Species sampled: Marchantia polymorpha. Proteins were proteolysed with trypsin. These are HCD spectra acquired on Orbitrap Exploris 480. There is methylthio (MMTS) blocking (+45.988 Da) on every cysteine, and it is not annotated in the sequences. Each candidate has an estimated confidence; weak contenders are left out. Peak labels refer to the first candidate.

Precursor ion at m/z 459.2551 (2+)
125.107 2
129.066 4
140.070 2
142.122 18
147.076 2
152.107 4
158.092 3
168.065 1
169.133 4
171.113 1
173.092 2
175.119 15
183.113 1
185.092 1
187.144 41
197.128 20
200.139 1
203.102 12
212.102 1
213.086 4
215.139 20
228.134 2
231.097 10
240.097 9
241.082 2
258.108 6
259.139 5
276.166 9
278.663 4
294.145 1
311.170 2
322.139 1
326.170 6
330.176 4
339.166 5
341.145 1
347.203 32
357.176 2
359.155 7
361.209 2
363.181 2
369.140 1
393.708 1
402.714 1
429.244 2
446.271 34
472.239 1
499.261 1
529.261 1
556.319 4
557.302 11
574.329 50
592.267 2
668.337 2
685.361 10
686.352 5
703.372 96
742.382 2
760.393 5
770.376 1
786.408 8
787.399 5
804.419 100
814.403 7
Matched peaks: 175.119 y1 | 276.166 y2 | 347.203 y3 | 446.271 y4 | 574.329 y5 | 703.372 y6 | 804.419 y7 | 402.714 y7²⁺ | 215.139 b2 | 472.239 b4 | 158.092 y1-NH3 | 259.139 y2-NH3 | 330.176 y3-NH3 | 429.244 y4-NH3 | 556.319 y5-H2O | 557.302 y5-NH3 | 278.663 y5-H2O²⁺ | 685.361 y6-H2O | 686.352 y6-NH3 | 786.408 y7-H2O | 787.399 y7-NH3 | 393.708 y7-H2O²⁺ | 197.128 b2-H2O | 326.170 b3-H2O | 187.144 a2 | 171.113 int VA | 173.092 int AT | 200.139 int QV-CO | 203.102 int TE-CO | 213.086 int TE-H2O | 228.134 int QV | 231.097 int TE | 240.097 int EQ-H2O | 258.108 int EQ | 339.166 int EQV-H2O | 341.145 int TEQ-H2O | 357.176 int EQV | 359.155 int TEQ
Leading candidate: ITEQVATR, confident
PTMs: none; Elemental formula: C38H68N12O14; Theoretical neutral mass: 916.4978 Da; Error: -2.3 ppm; Bonds covered: 7 of 7; Residues whose order the peaks leave open: none